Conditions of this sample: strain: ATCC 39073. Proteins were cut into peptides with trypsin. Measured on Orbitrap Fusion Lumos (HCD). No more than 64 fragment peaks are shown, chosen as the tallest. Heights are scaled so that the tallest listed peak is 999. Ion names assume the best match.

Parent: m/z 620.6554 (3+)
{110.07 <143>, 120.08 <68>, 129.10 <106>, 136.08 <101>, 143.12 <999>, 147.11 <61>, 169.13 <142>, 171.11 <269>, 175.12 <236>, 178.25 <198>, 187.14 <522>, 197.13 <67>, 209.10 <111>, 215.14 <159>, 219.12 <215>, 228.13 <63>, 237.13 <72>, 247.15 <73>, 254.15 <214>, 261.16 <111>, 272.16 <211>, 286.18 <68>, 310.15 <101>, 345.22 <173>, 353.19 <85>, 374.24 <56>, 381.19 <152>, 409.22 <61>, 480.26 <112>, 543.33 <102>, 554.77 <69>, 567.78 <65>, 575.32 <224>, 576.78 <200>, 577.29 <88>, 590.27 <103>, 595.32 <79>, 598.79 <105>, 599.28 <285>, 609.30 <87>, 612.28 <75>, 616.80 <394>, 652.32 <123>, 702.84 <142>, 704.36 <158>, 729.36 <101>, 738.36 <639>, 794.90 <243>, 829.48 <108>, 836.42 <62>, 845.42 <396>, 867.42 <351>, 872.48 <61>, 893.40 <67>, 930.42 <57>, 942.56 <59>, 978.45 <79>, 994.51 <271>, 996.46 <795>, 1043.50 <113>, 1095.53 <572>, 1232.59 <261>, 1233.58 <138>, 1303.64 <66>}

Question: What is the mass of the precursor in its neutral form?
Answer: 1858.944 Da; that is (m/z − 1.00728) times 3.

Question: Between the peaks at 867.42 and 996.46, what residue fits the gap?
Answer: The spacing comes out at 129.04. That corresponds to glutamate (E), residue mass 129.04.

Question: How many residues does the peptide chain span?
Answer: Peptide length = 16 residues.

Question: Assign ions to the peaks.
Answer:
* 175.12 = y1 +R
* 345.22 = y2 +K(+42.01)
* 575.32 = y4 +TE
* 704.36 = y5 +E
* 867.42 = y6 +Y
* 996.46 = y7 +E
* 1095.53 = y8 +V
* 1232.59 = y9 +H
* 616.80 = y9++
* 1303.64 = y10 +A
* 652.32 = y10++
* 702.84 = y11++ +T
* 738.36 = y12++ +A
* 794.90 = y13++ +I
* 845.42 = y14++ +T
* 171.11 = b2 +GI
* 272.16 = b3 +T
* 978.45 = y7-H2O
* 729.36 = y12-H2O++
* 836.42 = y14-H2O++
* 254.15 = b3-H2O
* 143.12 = a2
* 187.14 = internal IT-CO
* 197.13 = internal IT-H2O
* 209.10 = internal AH
* 215.14 = internal IT
* 237.13 = internal HV
* 286.18 = internal TIA
* 310.15 = internal TAH
* 381.19 = internal ATAH
* 409.22 = internal TAHV
* 110.07 = imm H
* 136.08 = imm Y

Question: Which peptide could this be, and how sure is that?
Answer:
1. GITIATAHVEYETEK(+42.01)R	0.90

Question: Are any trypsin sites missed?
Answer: None.